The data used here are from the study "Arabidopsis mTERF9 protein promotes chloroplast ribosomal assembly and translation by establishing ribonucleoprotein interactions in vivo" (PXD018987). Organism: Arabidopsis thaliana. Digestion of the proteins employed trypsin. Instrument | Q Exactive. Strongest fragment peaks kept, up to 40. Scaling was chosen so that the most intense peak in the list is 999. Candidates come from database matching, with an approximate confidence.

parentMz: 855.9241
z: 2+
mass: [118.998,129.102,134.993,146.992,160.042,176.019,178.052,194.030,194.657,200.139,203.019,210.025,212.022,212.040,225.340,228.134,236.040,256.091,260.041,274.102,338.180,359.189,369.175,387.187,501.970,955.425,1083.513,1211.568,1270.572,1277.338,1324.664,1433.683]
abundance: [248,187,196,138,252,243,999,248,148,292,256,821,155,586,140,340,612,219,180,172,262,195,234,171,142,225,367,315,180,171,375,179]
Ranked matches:
1) ADSIIQKEDMIEYR (fairly confident, 90%)
Modified residues: none
Elemental formula: C73H119N19O26S
Calculated mass: 1709.8294 Da
Precursor mass error: +2.5 ppm
Intensity explained: 27%
Bonds covered: 6 of 13
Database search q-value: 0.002
Marked peaks:
* 256.091 = b3-H2O
* 274.102 = b3
* 338.180 = y2
* 359.189 = a4
* 369.175 = b4-H2O
* 387.187 = b4
* 955.425 = y7
* 1083.513 = y8
* 1211.568 = y9
* 1324.664 = y10